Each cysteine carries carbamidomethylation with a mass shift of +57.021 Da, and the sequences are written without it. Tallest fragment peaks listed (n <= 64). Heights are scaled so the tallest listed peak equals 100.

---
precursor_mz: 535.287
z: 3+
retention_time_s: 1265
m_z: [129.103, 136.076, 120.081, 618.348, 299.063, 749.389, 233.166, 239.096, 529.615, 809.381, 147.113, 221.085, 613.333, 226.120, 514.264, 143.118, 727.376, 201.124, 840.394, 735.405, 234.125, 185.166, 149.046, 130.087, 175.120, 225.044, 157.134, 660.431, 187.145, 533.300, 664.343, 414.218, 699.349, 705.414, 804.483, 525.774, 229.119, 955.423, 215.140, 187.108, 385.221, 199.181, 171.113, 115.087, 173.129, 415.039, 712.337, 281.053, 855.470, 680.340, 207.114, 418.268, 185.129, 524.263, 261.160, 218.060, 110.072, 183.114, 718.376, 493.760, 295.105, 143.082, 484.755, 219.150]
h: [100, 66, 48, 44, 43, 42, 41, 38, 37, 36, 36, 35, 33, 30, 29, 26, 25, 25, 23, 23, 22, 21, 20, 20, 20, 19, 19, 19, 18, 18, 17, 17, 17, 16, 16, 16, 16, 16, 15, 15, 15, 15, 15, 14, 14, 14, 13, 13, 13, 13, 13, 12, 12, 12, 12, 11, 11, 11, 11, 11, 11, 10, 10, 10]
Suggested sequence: RIDEVNKMAELGTK
Certainty: 99%
Could also be: nothing close
PTMs: none
Matched intensity: 32%
Bonds covered: 8 of 13
Annotated peaks:
ion	m/z
y(1)	147.113
y(4)	418.268
y(6)	618.348
y(7)	749.389
b(3)	385.221
b(4)	514.264
b(5)	613.333
b(6)	727.376
b(7)	855.470
b(8)^2	493.760
y(1)-18	129.103
y(1)-17	130.087
y(4)-17^2	201.124
b(8)-18^2	484.755
prec-17^3	529.615

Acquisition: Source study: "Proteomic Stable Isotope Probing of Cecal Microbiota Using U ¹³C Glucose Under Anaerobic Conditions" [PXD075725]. Sample conditions: organism: mouse cecal microbiota; treatment: 100% U-13C glucose labelling; medium: deoxygenated M9 medium with 0.3 g/L sodium thioglycolate; setting: anaerobic incubation. The proteins had been digested by trypsin. Instrument: Orbitrap Fusion Lumos, HCD.